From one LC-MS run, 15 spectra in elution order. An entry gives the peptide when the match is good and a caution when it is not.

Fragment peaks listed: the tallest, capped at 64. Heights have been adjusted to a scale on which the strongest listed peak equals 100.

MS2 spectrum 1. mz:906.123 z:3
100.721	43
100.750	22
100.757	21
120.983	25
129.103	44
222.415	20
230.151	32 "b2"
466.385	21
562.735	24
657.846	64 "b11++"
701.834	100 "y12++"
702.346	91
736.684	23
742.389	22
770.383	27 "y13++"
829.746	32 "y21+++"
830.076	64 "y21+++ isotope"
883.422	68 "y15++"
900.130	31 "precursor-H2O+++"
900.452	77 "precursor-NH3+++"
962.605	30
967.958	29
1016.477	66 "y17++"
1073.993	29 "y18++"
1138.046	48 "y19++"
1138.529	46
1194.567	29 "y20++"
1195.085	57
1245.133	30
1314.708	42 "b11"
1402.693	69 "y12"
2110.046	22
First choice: TKVLKDHEPEHPAAEEEHEHVVR
Confidence: 90%
PTMs: none | Cleavages seen: 8 of 22 | Taxon: Acididesulfobacillus acetoxydans | Observed mass: 2715.347 Da | Order not shown by the fragments: T1-K2, H7-E8, P9-E10, P12-R23

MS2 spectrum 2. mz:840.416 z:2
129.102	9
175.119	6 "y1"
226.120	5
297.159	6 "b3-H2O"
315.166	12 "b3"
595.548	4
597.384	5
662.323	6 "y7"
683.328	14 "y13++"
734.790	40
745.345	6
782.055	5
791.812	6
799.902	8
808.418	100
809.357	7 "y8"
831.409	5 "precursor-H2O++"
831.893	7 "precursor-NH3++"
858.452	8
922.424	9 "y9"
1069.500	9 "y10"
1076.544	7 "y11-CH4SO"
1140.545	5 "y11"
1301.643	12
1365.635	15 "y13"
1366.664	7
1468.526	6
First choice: KGEPQAFLM[Oxidation]GNSATGR
Confidence: 90%
PTMs: oxidation on M9 | Cleavages seen: 7 of 15 | Taxon: Acididesulfobacillus acetoxydans | Observed mass: 1678.817 Da | Order not shown by the fragments: K1-E3, P4-Q5, G10-G15

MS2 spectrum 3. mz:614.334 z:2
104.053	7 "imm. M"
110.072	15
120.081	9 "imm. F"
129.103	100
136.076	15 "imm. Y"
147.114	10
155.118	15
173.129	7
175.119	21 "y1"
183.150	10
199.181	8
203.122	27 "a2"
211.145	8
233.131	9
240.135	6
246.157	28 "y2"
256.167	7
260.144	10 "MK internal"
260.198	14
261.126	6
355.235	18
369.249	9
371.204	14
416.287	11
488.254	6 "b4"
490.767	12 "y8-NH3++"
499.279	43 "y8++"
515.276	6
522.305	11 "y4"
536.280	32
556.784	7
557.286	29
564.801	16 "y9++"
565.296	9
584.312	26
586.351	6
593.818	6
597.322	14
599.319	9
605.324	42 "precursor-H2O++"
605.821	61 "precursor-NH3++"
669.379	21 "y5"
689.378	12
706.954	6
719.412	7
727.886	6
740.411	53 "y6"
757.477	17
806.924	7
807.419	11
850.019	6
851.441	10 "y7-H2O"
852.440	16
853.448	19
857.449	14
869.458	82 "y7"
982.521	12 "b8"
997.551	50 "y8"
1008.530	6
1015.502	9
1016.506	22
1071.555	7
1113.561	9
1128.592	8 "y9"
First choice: VMKEAFYIAR
Confidence: 99%
PTMs: none | Cleavages seen: 8 of 9 | Taxon: Acididesulfobacillus acetoxydans | Observed mass: 1226.653 Da | Order not shown by the fragments: Y7-I8

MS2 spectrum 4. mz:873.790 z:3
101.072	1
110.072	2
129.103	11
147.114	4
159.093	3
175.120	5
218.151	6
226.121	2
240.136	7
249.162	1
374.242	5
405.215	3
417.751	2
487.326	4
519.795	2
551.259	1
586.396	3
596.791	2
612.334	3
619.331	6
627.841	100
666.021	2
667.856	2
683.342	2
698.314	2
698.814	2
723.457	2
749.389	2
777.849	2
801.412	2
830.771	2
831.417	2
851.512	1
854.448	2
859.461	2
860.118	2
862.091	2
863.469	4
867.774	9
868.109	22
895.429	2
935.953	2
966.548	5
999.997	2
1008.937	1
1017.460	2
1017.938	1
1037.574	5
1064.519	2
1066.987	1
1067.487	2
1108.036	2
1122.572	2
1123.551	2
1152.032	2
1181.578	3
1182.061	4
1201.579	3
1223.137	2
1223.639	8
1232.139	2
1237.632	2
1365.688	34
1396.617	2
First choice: no peptide assigned
Observed mass: 2618.348 Da
Several fragments fit a peptide of similar m/z: EKFSEKNESGMQWADQHVIGVAK, 3+, precursor 873.43. Ions: y1 147.11, y2 218.15, y4 374.24, b3 405.22, y5 487.33, y6 586.40, y8 851.51, y10 1037.57

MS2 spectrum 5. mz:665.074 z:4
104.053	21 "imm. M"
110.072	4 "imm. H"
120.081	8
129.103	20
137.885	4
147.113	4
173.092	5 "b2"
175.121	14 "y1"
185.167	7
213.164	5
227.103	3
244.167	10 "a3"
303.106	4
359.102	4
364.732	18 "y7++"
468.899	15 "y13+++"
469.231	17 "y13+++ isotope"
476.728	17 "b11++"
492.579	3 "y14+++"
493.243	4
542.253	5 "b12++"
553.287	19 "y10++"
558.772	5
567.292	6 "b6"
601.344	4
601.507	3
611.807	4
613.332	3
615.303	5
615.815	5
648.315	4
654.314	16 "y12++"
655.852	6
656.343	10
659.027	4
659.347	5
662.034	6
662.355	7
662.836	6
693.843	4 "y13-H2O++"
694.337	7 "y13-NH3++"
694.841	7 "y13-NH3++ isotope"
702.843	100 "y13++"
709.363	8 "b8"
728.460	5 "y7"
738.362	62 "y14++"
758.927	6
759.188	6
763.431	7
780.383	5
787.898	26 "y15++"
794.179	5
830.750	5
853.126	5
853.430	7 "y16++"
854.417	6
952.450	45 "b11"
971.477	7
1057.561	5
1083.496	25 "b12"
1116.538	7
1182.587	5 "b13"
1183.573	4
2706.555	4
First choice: TAVSHAAAGADMVAPSDMMDGRVGAIR
Confidence: 90%
PTMs: none | Cleavages seen: 11 of 26 | Taxon: Acididesulfobacillus acetoxydans | Observed mass: 2656.267 Da | Order not shown by the fragments: T1-A2, V3-A6, G9-D11, S16-D17, M18-D20, G21-I26

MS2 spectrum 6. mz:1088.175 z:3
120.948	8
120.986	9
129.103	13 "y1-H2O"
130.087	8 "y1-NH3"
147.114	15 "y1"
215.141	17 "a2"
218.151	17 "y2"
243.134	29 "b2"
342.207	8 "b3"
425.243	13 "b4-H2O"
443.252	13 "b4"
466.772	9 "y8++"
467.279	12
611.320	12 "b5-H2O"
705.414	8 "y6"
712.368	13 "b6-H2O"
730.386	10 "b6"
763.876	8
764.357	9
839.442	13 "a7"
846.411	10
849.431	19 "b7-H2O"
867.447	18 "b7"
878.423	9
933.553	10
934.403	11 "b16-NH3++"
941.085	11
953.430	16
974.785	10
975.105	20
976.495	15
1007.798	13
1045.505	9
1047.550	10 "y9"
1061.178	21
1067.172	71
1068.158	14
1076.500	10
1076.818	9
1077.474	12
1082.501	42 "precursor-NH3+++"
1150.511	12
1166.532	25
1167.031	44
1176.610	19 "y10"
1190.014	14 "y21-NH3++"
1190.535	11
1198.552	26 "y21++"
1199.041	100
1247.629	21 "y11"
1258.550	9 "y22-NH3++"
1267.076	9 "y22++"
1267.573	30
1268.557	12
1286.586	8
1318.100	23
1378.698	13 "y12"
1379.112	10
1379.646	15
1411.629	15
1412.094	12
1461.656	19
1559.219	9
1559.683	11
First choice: ELVTWTHPANDEDTQM[Oxidation]MAEDNLRMSLAK
Confidence: 85%
Close rivals: ELVTWTHPANDEDTQMM[Oxidation]AEDNLRMSLAK, probability 5%
The doubt is over which residue is modified.
PTMs: oxidation on M16 | Cleavages seen: 13 of 27 | Taxon: Acididesulfobacillus acetoxydans | Observed mass: 3261.503 Da | Order not shown by the fragments: E1-L2, W5-T6, P8-M16, N21-L22, R23-L26

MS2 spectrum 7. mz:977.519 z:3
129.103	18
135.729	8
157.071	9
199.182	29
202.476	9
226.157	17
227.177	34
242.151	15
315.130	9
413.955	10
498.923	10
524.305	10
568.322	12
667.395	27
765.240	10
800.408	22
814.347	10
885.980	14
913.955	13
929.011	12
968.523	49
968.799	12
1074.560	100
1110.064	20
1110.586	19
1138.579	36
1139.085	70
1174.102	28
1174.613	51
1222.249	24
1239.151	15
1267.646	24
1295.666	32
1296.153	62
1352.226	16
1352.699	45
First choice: unidentified
Observed mass: 2929.535 Da

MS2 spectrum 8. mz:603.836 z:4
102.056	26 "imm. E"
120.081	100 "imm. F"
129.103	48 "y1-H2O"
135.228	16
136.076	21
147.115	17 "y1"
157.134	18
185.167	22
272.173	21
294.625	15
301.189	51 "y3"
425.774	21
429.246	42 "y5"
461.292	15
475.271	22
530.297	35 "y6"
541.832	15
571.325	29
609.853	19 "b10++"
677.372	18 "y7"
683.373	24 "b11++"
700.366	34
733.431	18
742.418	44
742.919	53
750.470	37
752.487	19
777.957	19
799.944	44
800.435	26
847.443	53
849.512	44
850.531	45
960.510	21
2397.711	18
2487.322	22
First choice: KIEKFLSQPFFVAEAFTGAPGK
Confidence: 90%
PTMs: none | Cleavages seen: 7 of 21 | Taxon: Acididesulfobacillus acetoxydans | Observed mass: 2411.315 Da | Order not shown by the fragments: K1-F10, V12-A15, G18-A19, P20-G21

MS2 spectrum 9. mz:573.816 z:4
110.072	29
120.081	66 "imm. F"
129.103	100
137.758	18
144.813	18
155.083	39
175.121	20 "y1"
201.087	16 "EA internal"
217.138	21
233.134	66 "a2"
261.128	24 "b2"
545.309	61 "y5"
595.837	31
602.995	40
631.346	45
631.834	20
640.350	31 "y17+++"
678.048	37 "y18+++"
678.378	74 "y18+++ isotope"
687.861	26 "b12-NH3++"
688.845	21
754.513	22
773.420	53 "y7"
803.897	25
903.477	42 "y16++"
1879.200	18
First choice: M[Oxidation]IIIGERINGMFKDIGEALR
Confidence: 90%
PTMs: oxidation on M1 | Cleavages seen: 6 of 19 | Taxon: Acididesulfobacillus acetoxydans | Observed mass: 2291.235 Da | Order not shown by the fragments: M1-I2, G5-K13, D14-I15, G16-L19

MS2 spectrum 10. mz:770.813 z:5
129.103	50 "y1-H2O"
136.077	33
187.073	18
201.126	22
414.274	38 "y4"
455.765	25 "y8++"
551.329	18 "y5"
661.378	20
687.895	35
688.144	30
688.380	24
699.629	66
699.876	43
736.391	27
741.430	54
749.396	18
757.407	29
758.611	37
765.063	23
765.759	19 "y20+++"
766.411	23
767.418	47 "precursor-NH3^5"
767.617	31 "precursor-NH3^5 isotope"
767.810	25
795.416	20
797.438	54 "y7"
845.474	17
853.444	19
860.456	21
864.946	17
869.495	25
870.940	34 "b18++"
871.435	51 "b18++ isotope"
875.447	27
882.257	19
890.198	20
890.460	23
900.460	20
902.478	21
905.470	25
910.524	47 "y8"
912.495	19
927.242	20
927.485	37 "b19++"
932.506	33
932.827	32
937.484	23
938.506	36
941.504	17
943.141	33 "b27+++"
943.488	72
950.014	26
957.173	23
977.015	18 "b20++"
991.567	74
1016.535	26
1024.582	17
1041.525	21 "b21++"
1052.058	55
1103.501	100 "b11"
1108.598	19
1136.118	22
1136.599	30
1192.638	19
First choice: SGGERIDATTDPKGAVANLVEKVFQENIIM[Oxidation]VHPAVK
Confidence: 90%
PTMs: oxidation on M30 | Cleavages seen: 11 of 35 | Taxon: Acididesulfobacillus acetoxydans | Observed mass: 3849.029 Da | Order not shown by the fragments: S1-D11, P12-V16, A17-N18, K22-N27, M30-V31, P33-K36

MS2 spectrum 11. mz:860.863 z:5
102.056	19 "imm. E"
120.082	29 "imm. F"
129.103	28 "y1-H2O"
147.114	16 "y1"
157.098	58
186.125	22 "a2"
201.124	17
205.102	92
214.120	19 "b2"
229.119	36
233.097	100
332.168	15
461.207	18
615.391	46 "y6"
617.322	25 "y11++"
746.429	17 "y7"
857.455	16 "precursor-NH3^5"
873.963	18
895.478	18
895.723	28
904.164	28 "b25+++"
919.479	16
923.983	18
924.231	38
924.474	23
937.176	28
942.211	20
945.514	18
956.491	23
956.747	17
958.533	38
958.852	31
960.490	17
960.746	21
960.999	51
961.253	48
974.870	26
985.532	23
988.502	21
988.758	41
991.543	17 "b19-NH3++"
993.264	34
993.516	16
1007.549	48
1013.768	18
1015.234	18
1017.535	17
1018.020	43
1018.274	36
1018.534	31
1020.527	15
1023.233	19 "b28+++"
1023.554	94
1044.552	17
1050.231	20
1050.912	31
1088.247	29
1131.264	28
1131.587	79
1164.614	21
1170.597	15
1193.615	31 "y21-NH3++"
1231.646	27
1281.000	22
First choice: NVVLDKKFGSPLITNDGVTIAREIELEDPFENMGAQLVK
Confidence: 60%
Close rivals: none of these, probability 40%
Observed mass: 4299.279 Da

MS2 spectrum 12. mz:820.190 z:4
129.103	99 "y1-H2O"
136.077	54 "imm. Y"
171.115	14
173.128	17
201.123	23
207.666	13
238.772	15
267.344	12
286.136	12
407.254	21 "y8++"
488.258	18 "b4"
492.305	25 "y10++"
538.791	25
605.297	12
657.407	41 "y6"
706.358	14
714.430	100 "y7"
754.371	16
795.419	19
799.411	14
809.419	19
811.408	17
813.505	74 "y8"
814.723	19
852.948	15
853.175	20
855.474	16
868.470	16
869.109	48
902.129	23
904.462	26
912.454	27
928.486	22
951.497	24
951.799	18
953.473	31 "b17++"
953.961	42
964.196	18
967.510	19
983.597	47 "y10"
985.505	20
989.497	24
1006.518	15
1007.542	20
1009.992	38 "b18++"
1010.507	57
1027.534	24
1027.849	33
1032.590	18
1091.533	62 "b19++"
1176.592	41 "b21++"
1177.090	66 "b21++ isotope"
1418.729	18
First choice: MEKVDIFQDIAERTGGDIYIGIVGPVRTGK
Confidence: 90%
PTMs: none | Cleavages seen: 9 of 29 | Taxon: Acididesulfobacillus acetoxydans | Observed mass: 3276.731 Da | Order not shown by the fragments: M1-V4, D5-D17, P25-K30

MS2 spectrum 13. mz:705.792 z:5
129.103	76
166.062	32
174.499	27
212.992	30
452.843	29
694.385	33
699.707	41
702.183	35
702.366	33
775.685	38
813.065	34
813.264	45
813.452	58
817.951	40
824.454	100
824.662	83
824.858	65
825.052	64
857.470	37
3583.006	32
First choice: no reliable match
Observed mass: 3523.924 Da

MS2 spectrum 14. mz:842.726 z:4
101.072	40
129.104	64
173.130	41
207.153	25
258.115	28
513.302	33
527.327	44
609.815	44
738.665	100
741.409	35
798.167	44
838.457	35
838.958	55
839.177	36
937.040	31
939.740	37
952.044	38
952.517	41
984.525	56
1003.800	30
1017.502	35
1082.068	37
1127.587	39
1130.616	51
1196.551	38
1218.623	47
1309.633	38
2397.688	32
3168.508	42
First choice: no reliable match
Observed mass: 3366.875 Da

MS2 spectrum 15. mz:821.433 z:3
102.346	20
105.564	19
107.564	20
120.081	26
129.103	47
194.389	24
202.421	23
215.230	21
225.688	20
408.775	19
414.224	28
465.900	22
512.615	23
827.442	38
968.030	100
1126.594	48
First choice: unknown
Observed mass: 2461.277 Da

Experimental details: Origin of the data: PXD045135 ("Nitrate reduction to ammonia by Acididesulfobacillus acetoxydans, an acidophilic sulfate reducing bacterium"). The sample originates from Acididesulfobacillus acetoxydans. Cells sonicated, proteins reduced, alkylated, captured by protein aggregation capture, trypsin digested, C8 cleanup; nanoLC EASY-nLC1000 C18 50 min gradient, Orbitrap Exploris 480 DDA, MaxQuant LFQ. Conditions of this sample: strain: DSM 29876; material: cells; medium: anoxic basal medium with glycerol and yeast extract; time: mid-exponential phase; treatment: sulfate as electron acceptor (20 mM sulfate). The digest was prepared with trypsin. The instrument in this experiment was Orbitrap Exploris 480; ions were fragmented by HCD.